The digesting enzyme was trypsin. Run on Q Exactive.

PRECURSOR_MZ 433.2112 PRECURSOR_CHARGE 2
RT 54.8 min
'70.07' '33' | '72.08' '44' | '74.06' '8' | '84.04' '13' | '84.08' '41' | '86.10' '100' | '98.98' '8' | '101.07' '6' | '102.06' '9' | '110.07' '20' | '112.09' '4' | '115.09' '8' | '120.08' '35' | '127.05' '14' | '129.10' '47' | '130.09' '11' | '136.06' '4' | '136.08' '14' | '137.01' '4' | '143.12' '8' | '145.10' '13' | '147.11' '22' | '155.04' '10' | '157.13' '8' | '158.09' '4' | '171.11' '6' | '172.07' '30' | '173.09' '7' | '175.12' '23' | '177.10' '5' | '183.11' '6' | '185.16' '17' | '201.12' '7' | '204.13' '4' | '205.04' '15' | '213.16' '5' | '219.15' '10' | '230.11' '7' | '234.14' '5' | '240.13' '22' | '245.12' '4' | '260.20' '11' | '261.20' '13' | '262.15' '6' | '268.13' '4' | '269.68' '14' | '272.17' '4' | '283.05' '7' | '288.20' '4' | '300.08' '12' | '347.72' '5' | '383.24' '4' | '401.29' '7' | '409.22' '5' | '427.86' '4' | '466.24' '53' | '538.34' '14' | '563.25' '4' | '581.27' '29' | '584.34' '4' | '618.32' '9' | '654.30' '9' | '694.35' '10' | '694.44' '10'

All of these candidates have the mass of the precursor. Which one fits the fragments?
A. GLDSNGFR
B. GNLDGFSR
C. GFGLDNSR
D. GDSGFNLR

B; GNLDGFSR. Count the b and y ions that match: 2 for A, 7 for B, 2 for C and 2 for D.

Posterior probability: 99%
Annotated peaks: 86.10 [L/I immonium]; 112.09 [R-NH3 immonium]; 120.08 [F immonium]; 155.04 [b2-NH3]; 158.09 [y1-NH3]; 172.07 [b2]; 175.12 [y1]; 245.12 [y2-NH3]; 262.15 [y2]; 268.13 [b3-NH3]; 409.22 [y3]; 466.24 [y4]; 581.27 [y5]; 694.35 [y6]